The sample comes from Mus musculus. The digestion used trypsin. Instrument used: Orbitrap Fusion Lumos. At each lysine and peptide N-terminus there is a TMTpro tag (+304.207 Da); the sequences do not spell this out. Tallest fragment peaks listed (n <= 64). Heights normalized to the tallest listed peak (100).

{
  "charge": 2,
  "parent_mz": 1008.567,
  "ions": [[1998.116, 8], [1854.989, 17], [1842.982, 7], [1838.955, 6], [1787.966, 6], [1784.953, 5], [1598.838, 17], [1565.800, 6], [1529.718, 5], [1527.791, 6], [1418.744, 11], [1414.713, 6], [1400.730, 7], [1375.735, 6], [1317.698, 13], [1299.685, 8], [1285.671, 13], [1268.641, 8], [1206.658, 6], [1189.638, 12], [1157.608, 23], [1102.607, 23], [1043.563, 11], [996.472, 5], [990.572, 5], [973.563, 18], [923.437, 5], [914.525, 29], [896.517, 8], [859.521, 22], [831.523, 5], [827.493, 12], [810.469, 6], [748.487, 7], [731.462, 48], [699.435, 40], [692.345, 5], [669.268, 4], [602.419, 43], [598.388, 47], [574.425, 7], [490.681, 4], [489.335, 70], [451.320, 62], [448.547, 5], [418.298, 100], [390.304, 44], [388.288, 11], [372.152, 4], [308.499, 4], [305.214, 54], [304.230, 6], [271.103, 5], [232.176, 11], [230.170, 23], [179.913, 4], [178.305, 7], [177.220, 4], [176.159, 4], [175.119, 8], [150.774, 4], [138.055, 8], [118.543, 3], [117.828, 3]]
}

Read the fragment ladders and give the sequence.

The precursor has m/z 1008.567 and charge 2+, which gives a neutral mass of 2015.119 Da.

y ladder as read from the C-terminus, with water plus a proton (19.018) as the base:
y1 451.320: +432.302 = K(+304.21)
y2 598.388: +147.068 = F
y3 699.435: +101.047 = T
y4 827.493: +128.058 = Q
y5 914.525: +87.032 = S
y6 1043.563: +129.038 = E
y7 1157.608: +114.045 = N
y8 1285.671: +128.063 = Q
y9 1414.713: +129.042 = E
y10 1527.791: +113.078 = L/I
y11 1598.838: +71.047 = A
Step from the last y ion to MH+: 417.29 = L/I with the terminal +304.21

b series (read from the N-terminus; start 1.007, a proton):
b1 418.298: +417.291 = L/I with the terminal +304.21
b2 489.335: +71.037 = A
b3 602.419: +113.084 = L/I
b4 731.462: +129.043 = E
b5 859.521: +128.059 = Q
b6 973.563: +114.042 = N
b7 1102.607: +129.044 = E
b8 1189.638: +87.031 = S
b9 1317.698: +128.060 = Q
b10 1418.744: +101.046 = T
b11 1565.800: +147.056 = F
Subtract the last b ion from the whole peptide (MH+, less water): 432.32 = K(+304.21)

For the matched peptide, IALEQNESQTFK, the calculated mass is 2015.118 Da. Telling L from I takes more than these masses.

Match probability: 0.99
Assigned peaks: 305.21 = cleaved tag | 372.15 = internal EQN | 390.30 = a1 | 418.30 = b1 | 451.32 = y1 | 489.34 = b2 | 574.43 = a3 | 598.39 = y2 | 602.42 = b3 | 699.44 = y3 | 731.46 = b4 | 810.47 = y4-NH3 | 827.49 = y4 | 831.52 = a5 | 859.52 = b5 | 896.52 = y5-H2O | 914.53 = y5 | 973.56 = b6 | 1043.56 = y6 | 1102.61 = b7 | 1157.61 = y7 | 1189.64 = b8 | 1268.64 = y8-NH3 | 1285.67 = y8 | 1299.69 = b9-H2O | 1317.70 = b9 | 1400.73 = b10-H2O | 1414.71 = y9 | 1418.74 = b10 | 1527.79 = y10 | 1565.80 = b11 | 1598.84 = y11